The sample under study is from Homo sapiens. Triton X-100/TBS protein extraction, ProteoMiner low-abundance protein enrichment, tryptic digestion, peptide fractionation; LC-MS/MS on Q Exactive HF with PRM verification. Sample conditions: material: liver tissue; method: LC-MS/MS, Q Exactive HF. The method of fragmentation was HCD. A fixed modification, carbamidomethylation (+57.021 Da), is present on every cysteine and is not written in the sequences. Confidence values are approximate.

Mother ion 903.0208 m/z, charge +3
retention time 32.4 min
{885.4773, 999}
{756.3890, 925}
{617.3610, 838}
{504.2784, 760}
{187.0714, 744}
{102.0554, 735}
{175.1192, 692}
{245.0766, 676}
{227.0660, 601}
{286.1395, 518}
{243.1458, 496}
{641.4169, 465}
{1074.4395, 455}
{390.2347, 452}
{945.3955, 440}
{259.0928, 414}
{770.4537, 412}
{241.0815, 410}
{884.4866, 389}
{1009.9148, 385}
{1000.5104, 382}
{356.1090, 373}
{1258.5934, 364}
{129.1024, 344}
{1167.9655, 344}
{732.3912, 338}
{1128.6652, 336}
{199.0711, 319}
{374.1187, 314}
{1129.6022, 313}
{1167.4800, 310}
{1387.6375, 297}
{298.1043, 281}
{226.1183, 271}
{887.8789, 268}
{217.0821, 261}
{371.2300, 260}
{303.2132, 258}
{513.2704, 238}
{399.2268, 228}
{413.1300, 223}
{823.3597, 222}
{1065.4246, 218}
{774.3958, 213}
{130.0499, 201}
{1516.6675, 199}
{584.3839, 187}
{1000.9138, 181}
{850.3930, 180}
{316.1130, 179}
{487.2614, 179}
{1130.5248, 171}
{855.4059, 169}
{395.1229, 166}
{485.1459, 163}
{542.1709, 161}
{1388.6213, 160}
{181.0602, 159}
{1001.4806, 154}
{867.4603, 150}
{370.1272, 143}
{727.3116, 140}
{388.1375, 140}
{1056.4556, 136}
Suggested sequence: EDEGEEEDEEEEEEDDEGPALKR (very strong)
Molecular formula: C106H159N27O56; Explained intensity: 58%; Protein: Parathymosin (PTMS, P20962); Location: 59-81; Residues the ladder does not order: E1-D2, G4-E5, P19-L21
Annotation: 175.12 -> y1; 303.21 -> y2; 584.38 -> y5; 641.42 -> y6; 770.45 -> y7; 885.48 -> y8; 1000.51 -> y9; 1258.59 -> y11; 1387.64 -> y12; 1516.67 -> y13; 823.36 -> y14^2; 887.88 -> y15^2; 945.40 -> y16^2; 1009.91 -> y17^2; 1074.44 -> y18^2; 1167.48 -> y20^2; 245.08 -> b2; 374.12 -> b3; 867.46 -> y8-H2O; 1000.91 -> y17-H2O^2; 1065.42 -> y18-H2O^2; 227.07 -> b2-H2O; 356.11 -> b3-H2O; 413.13 -> b4-H2O; 542.17 -> b5-H2O; 102.06 -> a1; 217.08 -> a2; 187.07 -> int(EG); 226.12 -> int(GPA); 241.08 -> int(EE-H2O); 259.09 -> int(EE); 298.10 -> int(EGE-H2O); 316.11 -> int(EGE); 370.13 -> int(EEE-H2O); 388.14 -> int(EEE)